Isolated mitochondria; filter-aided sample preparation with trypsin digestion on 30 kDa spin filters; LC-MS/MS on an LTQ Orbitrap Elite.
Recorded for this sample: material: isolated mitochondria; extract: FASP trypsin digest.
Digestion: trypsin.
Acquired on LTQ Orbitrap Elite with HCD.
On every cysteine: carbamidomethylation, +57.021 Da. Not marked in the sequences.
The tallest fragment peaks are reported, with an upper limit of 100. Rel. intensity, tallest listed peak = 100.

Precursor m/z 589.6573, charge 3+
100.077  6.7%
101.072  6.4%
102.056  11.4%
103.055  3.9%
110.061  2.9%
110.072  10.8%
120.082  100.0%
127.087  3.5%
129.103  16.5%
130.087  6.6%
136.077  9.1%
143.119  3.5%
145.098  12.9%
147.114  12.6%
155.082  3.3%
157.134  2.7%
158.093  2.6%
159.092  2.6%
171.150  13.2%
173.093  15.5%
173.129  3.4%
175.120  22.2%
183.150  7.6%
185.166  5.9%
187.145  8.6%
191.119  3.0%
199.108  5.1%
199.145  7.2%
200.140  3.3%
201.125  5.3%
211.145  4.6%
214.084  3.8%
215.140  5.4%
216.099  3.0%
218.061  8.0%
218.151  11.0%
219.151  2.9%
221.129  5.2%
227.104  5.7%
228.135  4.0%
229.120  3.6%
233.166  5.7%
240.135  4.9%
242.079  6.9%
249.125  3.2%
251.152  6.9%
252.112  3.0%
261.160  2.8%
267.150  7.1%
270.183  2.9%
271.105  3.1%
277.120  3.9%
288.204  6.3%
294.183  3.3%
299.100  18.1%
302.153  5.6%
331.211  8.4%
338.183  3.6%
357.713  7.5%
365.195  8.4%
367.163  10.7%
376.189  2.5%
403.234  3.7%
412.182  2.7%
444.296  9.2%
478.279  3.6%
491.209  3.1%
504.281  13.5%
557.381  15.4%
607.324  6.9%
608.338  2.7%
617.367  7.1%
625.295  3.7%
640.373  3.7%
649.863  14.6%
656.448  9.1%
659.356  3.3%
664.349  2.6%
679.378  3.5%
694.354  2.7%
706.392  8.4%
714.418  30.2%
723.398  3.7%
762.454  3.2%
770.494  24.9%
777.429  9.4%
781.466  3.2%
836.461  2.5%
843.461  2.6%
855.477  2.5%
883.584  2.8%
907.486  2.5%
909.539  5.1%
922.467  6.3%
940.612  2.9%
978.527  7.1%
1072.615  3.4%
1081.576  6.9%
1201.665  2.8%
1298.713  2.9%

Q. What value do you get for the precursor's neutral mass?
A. 1765.950 Da, obtained as 3 × (m/z − 1.00728).

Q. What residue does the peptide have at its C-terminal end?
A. Arginine, symbol R.

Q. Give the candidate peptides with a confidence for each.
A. IHNIEVAFEPLTLDR 99%

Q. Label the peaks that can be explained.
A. {"102.056": "Imm-E", "110.072": "Imm-H", "120.082": "Imm-F", "158.093": "y(1)-NH3", "175.120": "y(1)", "251.152": "b(2)", "357.713": "y(6)²⁺", "365.195": "b(3)", "403.234": "y(3)", "478.279": "b(4)", "504.281": "y(4)", "607.324": "b(5)", "617.367": "y(5)", "706.392": "b(6)", "714.418": "y(6)", "777.429": "b(7)", "843.461": "y(7)"}
Looks chimeric with: ATFFPEYIRPPLDAK, 3+, precursor 588.99. Ions: y(1) 147.114, b(2) 173.093, y(2) 218.151, y(6) 640.373, y(9) 1072.615, y(10) 1201.665, y(11) 1298.713